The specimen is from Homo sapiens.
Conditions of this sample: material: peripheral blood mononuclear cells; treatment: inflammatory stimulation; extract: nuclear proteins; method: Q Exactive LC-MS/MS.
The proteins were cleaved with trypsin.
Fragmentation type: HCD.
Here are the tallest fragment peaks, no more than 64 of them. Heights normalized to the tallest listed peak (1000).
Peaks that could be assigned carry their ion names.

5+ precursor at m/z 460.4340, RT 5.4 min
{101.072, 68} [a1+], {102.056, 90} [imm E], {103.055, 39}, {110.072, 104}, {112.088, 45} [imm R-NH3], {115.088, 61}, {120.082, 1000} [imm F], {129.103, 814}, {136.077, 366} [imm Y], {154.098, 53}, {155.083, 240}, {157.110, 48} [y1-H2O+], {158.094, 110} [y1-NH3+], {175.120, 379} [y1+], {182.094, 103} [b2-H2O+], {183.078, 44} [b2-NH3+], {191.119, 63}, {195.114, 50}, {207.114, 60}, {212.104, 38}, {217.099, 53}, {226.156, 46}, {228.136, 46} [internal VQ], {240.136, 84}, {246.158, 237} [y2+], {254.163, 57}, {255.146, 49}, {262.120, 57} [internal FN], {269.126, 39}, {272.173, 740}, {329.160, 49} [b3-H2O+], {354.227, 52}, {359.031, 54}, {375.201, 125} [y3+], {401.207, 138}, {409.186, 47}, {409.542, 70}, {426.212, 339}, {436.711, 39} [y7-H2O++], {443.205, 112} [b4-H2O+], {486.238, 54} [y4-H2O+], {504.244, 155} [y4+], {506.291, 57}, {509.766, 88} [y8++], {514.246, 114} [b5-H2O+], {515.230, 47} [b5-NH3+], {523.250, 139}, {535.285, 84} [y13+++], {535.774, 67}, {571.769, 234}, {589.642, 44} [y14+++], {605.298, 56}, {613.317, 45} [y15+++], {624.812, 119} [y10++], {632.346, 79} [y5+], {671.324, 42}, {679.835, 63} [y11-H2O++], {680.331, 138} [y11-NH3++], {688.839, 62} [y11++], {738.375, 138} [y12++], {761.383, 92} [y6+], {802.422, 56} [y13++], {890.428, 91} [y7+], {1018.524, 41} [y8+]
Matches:
1. QAFNAYKVQTEKEEKEEAR (99%)
Elemental formula: C99H156N28O35
Calculated monoisotopic mass: 2297.1288 Da
Share of listed intensity explained: 53%
Backbone bonds with an ion: 14 of 18
Protein: Pre-mRNA-processing factor 40 homolog A (PRPF40A, O75400)
Taxon: Homo sapiens
Measured neutral mass: 2297.134 Da